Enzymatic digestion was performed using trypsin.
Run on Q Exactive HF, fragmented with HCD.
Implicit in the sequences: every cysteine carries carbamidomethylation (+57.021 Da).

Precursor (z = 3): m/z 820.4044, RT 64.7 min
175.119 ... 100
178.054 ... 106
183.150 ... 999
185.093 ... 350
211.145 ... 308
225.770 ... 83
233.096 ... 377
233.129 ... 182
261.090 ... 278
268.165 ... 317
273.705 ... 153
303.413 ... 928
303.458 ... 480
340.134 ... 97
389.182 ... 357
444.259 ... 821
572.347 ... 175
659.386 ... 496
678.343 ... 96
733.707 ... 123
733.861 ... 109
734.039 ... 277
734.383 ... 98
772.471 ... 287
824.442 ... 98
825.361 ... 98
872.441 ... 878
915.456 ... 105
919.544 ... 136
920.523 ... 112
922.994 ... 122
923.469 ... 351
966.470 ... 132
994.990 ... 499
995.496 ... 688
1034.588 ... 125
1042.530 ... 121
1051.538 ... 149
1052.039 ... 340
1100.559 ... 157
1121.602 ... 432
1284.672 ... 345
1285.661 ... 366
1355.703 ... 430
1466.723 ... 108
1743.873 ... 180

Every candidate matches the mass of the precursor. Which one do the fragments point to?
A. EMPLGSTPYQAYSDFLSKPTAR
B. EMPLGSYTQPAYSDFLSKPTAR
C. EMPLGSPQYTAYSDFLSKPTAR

It's A: EMPLGSTPYQAYSDFLSKPTAR. Matched ions (b and y): 16 for A, 14 for B and 14 for C.

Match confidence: confident, 99%
Peaks accounted for:
- y1, 175.119
- int PL-CO, 183.150
- int PL, 211.145
- a2, 233.096
- b2, 261.090
- int PLG, 268.165
- b3-H2O, 340.134
- int PYQ, 389.182
- y4, 444.259
- y5, 572.347
- y6, 659.386
- y12++, 678.343
- y20+++, 733.707
- y13-NH3++, 733.861
- y20+++ isotope, 734.039
- y7, 772.471
- y15++, 872.441
- y8, 919.544
- y17++, 966.470
- y18++, 994.990
- y18++ isotope, 995.496
- y19-H2O++, 1042.530
- y19++, 1051.538
- y19++ isotope, 1052.039
- y10, 1121.602
- y11, 1284.672
- y12, 1355.703
- y13-NH3, 1466.723
- y15, 1743.873